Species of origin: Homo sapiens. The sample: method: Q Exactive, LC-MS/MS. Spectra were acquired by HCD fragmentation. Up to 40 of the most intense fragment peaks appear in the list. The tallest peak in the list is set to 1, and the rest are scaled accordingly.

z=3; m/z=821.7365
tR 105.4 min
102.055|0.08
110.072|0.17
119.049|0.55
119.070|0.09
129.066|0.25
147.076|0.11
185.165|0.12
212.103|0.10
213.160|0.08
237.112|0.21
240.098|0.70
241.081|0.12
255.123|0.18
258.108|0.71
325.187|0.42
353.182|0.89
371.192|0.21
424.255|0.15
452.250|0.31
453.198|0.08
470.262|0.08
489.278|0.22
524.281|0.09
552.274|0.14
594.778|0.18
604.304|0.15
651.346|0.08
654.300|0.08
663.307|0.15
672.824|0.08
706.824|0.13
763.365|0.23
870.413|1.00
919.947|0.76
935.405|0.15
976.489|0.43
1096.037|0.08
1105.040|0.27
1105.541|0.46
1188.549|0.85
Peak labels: 489.278 [y4]; 604.304 [y5 +D]; 935.405 [y8 +SED]; 1188.549 [y11 +PGV]; 594.778 [y11(2+)]; 663.307 [y12(2+) +H]; 706.824 [y13(2+) +S]; 763.365 [y14(2+) +L]; 870.413 [y16(2+) +VD]; 919.947 [y17(2+) +V]; 976.489 [y18(2+) +I]; 1105.040 [y20(2+) +EQ]; 654.300 [y12-H2O(2+)]; 1096.037 [y20-H2O(2+)]; 119.070 [b2-NH3(2+)]; 185.165 [internal IV-CO]; 213.160 [internal IV]; 240.098 [internal EQ-H2O]; 258.108 [internal EQ]; 353.182 [internal EQI-H2O]; 371.192 [internal EQI]; 470.262 [internal EQIV]; 102.055 [E immonium]; 110.072 [H immonium]; 1105.541 [y20(2+) iso1]
Plausible peptides:
* PREQIVVDLSHPGVSEDDQVSR selected as M+1 (confidence 0.55)
* PREQ[+0.9840]IVVDLSHPGVSEDDQVSR (confidence 0.25)
* PR[+0.9840]EQIVVDLSHPGVSEDDQVSR (confidence 0.10)
Source protein: UDP-glucose 6-dehydrogenase (UGDH, O60701); Location: 372-393; Organism: Homo sapiens; Measured neutral mass: 2462.188 Da (M+1 peak)